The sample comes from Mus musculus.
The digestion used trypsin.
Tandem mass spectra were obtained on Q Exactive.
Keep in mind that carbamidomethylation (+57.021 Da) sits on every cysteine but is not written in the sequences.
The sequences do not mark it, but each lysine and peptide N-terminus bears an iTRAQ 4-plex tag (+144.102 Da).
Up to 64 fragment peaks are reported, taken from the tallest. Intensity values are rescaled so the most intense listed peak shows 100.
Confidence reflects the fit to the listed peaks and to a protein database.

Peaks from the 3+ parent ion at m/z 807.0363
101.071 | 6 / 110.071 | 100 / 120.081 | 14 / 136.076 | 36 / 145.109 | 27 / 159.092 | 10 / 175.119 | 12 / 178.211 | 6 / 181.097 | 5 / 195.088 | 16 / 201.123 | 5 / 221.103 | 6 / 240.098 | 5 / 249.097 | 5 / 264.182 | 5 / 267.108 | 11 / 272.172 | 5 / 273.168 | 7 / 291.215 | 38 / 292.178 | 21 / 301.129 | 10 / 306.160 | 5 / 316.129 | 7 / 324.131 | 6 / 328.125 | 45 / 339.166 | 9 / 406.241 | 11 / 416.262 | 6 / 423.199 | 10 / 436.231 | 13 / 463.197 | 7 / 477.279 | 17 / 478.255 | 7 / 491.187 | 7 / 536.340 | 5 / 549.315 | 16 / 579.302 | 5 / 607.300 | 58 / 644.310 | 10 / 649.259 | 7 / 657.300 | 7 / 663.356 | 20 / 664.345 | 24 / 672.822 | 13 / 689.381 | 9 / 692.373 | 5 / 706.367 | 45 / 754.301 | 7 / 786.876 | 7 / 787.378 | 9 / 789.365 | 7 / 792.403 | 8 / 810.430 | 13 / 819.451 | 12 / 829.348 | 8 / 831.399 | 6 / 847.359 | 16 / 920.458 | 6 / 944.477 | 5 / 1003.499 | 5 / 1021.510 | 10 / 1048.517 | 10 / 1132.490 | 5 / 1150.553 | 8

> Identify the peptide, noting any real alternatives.
FWEVISDEHGIDPTGTYHGD
Match probability: 99%

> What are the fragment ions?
{"328.125": "y3+", "491.187": "y4+", "649.259": "y6+", "847.359": "y8+", "1132.490": "y11+", "292.178": "b1+", "478.255": "b2+", "607.300": "b3+", "706.367": "b4+", "819.451": "b5+", "1021.510": "b7+", "1150.553": "b8+", "644.310": "b9++", "672.822": "b10++", "786.876": "b12++", "316.129": "y6-H2O++", "829.348": "y8-H2O+", "1003.499": "b7-H2O+", "264.182": "a1+", "579.302": "a3+", "195.088": "int HG", "201.123": "int IS", "249.097": "int EH-H2O", "267.108": "int EH", "301.129": "int YH", "324.131": "int EHG", "423.199": "int HGID", "657.300": "int PTGTYH", "110.071": "Imm-H", "120.081": "Imm-F", "136.076": "Imm-Y", "159.092": "Imm-W", "145.109": "intact tag", "787.378": "b12++ 13C"}

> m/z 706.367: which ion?
Assignment for m/z 706.367: b4+, i.e. the first 4 residues (FWEV), charge 1+.

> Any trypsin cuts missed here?
Missed cleavages: none.

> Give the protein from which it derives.
Tubulin beta-4A chain (Tubb4a, Q9D6F9), residues 20 to 39; it is shared, with other genes numbering 2.